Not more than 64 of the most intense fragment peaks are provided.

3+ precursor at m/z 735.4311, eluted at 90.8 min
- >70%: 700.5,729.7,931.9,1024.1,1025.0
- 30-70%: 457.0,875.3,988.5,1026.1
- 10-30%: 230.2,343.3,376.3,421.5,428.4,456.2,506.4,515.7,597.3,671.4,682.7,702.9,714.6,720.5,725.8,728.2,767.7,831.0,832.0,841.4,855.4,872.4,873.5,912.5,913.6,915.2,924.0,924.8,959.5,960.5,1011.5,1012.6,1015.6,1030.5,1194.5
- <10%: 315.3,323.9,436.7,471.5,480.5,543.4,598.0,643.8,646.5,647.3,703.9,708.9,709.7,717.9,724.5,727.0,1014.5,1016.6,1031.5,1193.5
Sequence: (tmt)-LLSQGLAVYASPENRK(tmt)
ID confidence: 0.99
Not ruled out: none in contention
Chemical formula: C93[13C]8H168N24[15N]2O28
Matched intensity: 48%
Bonds covered: 13 of 15
From protein: Large ribosomal subunit protein bL9m (Mrpl9, Q99N94)
Position in protein: 120-135
Interpreted peaks: y3^2+ = 323.9, b1 = 343.3, y1 = 376.3, y5^2+ = 436.7, b2 = 456.2, b7^2+ = 457.0, y6^2+ = 480.5, b8^2+ = 506.4, b3 = 543.4, y8^2+ = 597.3, b4 = 671.4, y10^2+ = 682.7, b5 = 728.2, precursor-H2O^3+ = 729.7, y12^2+ = 767.7, b6 = 841.4, y5-NH3 = 855.4, y5 = 872.4, y5 M+1 = 873.5, y14^2+ = 875.3, b7 = 912.5, b15^2+ = 915.2, y15^2+ = 931.9, y6 = 959.5, y6 M+1 = 960.5, b8 = 1011.5, b8 M+1 = 1012.6, y7 = 1030.5, y7 M+1 = 1031.5, y8 = 1193.5

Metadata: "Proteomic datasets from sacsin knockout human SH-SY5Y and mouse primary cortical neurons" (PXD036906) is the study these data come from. Taxon: Mus musculus. Proteolysis: trypsin. Method used for fragmentation: CID. Fragment tolerance: 0.5 m/z.